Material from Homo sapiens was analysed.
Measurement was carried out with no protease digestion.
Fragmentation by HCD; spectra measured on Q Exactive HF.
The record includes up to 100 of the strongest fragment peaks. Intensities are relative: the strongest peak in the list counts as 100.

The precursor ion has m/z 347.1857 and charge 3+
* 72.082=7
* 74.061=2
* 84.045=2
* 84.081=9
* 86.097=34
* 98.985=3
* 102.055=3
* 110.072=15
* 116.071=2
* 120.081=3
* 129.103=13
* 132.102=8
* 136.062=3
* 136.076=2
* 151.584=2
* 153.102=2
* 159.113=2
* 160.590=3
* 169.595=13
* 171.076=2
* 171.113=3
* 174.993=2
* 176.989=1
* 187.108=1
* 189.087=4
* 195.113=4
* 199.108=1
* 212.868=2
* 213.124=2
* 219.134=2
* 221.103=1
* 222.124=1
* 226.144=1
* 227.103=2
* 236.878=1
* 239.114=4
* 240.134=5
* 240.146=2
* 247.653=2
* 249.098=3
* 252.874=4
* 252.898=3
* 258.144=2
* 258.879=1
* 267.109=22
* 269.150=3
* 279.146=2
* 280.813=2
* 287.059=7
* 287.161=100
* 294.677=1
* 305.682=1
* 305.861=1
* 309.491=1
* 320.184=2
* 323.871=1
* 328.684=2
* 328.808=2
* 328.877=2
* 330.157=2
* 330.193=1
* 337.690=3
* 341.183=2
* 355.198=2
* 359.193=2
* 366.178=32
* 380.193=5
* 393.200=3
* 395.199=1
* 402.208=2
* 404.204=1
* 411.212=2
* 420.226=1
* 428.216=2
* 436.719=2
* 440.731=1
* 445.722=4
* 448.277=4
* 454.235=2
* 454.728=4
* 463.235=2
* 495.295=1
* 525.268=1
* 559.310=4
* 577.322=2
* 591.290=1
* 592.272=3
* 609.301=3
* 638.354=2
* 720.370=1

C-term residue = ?
Leucine or isoleucine, symbol L/I.

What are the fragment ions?
132.10 is y1 +I | 219.13 is y2 +S | 320.18 is y3 +T | 448.28 is y4 +K | 577.32 is y5 +E | 337.69 is y6++ +P | 267.11 is b2 +HE | 366.18 is b3 +V | 463.24 is b4 +P | 592.27 is b5 +E | 720.37 is b6 +K | 411.21 is b7++ +T | 454.73 is b8++ +S | 559.31 is y5-H2O | 328.68 is y6-H2O++ | 249.10 is b2-H2O | 402.21 is b7-H2O++ | 445.72 is b8-H2O++ | 239.11 is a2 | 341.18 is prec-H2O+++ | 355.20 is internal PEK | 359.19 is internal EKT | 72.08 is immonium V | 74.06 is immonium T | 84.05 is immonium E-H2O | 84.08 is immonium K-NH3 | 86.10 is immonium L/I | 102.06 is immonium E | 110.07 is immonium H

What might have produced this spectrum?
HEVPEKTSI (99%)

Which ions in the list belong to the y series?
y1, y2, y3, y4, y5 and y6.

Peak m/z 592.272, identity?
mz=592.272; ion=b5; description=the first 5 residues (HEVPE), charge 1+